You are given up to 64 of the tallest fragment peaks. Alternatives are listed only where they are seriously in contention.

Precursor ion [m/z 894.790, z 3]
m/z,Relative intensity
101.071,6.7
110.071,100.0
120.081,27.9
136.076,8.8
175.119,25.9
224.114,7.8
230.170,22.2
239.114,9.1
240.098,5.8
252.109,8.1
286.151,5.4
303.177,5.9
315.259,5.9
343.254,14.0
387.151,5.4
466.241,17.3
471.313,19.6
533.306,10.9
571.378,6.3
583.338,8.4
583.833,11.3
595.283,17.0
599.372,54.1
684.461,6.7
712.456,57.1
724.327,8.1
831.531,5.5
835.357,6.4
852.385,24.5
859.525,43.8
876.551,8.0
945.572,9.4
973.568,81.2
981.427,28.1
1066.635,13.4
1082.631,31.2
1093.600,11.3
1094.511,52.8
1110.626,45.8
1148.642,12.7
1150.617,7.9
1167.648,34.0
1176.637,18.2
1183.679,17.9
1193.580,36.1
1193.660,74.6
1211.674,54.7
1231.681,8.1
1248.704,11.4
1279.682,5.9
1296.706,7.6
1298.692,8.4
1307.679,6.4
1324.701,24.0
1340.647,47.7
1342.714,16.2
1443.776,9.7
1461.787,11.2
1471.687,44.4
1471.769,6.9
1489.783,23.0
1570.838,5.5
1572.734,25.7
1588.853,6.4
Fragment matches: 175.12 -> y1 | 303.18 -> y2 | 466.24 -> y3 | 595.28 -> y4 | 724.33 -> y5 | 852.39 -> y6 | 981.43 -> y7 | 1094.51 -> y8 | 1193.58 -> y9 | 1340.65 -> y10 | 1471.69 -> y11 | 1572.73 -> y12 | 343.25 -> b1 | 471.31 -> b2 | 599.37 -> b3 | 712.46 -> b4 | 859.53 -> b5 | 973.57 -> b6 | 1110.63 -> b7 | 1211.67 -> b8 | 1342.71 -> b9 | 1489.78 -> b10 | 1588.85 -> b11 | 286.15 -> y2-17 | 835.36 -> y6-17 | 1093.60 -> b7-17 | 1193.66 -> b8-18 | 1324.70 -> b9-18 | 1471.77 -> b10-18 | 1570.84 -> b11-18 | 315.26 -> a1 | 571.38 -> a3 | 684.46 -> a4 | 831.53 -> a5 | 945.57 -> a6 | 1082.63 -> a7 | 1183.68 -> a8 | 1461.79 -> a10 | 224.11 -> int(NH-28) | 239.11 -> int(HT) | 252.11 -> int(NH) | 387.15 -> int(EQE) | 101.07 -> immonium Q | 110.07 -> immonium H | 120.08 -> immonium F | 136.08 -> immonium Y | 230.17 -> tag ion
Ranked matches:
- (tmt)-LQQLFNHTMFVLEQEEYQR [very strong, 99%]
Modified residues: a TMT 6/10/11-plex tag on the N-terminus
Elemental formula: C118[13C]4H185N30[15N]O35S
Calculated monoisotopic mass: 2681.3475 Da
Matched intensity: 86%
Backbone bonds with an ion: 18 of 18
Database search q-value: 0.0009
Protein's organism: Homo sapiens

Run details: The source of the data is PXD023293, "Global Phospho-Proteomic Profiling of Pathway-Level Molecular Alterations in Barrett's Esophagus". Sample organism: Homo sapiens. Recorded for this sample: material: esophageal biopsy; multiplexed: Barrett's esophagus, paired adjacent normal and non-Barrett's control biopsies. Protease: trypsin. Recorded on Q Exactive HF-X. Peaks come from MaxQuant's processed lists, in which most multiply charged fragments are given as 1+.